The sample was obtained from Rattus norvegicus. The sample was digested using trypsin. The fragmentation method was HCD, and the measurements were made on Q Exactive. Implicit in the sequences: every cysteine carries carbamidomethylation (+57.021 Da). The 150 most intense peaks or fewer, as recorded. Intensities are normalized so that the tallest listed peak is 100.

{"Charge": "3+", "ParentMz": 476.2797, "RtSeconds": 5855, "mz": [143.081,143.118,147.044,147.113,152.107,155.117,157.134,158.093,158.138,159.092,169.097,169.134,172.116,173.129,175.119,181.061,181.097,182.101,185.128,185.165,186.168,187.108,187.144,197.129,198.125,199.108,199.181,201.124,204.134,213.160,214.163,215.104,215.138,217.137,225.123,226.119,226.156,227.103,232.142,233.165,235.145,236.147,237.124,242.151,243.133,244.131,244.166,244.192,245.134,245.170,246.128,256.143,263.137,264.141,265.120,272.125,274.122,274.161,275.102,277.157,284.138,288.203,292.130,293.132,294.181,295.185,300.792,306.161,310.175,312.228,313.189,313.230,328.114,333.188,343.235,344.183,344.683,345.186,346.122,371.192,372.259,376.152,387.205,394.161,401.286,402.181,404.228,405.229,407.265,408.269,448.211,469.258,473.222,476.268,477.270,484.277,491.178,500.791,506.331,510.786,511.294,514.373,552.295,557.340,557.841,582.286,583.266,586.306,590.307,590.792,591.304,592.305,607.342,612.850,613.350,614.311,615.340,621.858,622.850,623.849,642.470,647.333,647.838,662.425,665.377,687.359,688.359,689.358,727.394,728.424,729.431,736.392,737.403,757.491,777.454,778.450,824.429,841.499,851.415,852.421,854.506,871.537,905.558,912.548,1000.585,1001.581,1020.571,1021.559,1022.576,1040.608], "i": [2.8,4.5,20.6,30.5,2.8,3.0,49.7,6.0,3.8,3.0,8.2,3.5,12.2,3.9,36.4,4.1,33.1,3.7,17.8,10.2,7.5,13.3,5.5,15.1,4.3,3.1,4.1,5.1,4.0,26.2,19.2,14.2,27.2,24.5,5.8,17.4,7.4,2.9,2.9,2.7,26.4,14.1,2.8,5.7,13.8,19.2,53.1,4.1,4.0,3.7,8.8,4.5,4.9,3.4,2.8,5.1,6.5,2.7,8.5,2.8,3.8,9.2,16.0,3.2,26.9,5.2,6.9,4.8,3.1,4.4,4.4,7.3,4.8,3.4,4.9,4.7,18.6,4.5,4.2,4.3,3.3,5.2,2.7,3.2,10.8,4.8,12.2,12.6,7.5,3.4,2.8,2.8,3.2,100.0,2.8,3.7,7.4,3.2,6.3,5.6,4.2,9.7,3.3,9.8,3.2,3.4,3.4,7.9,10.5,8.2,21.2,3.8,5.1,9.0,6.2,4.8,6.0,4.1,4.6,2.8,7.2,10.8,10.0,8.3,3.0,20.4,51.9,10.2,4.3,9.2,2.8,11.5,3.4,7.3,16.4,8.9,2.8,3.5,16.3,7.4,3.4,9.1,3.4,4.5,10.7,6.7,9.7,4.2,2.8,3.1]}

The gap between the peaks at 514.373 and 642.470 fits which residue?
Here the gap is 128.097, a match for lysine (K) with its residue mass of 128.095.

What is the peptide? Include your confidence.
ALELENDKLLLR
Reliability: 99%
Lower-ranked matches: none

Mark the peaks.
157.13 (a2); 158.09 (y1-NH3); 158.14 (a2+i); 175.12 (y1); 185.13 (b2); 288.20 (y2); 401.29 (y3); 500.79 (y8²⁺); 514.37 (y4); 557.34 (y9²⁺); 557.84 (y9²⁺+i); 612.85 (y10-H2O²⁺); 613.35 (y10-H2O²⁺+i); 621.86 (y10²⁺); 642.47 (y5); 757.49 (y6); 854.51 (y7-NH3); 871.54 (y7); 1000.59 (y8); 1001.58 (y8+i)
Probable second peptide in the scan: YQLDKDGVVLFK/3 at m/z 475.60, with 147.11 (y1); 292.13 (b2); 294.18 (y2); 407.27 (y3); 506.33 (y4); 662.43 (y6); 777.45 (y7); 1020.57 (y9)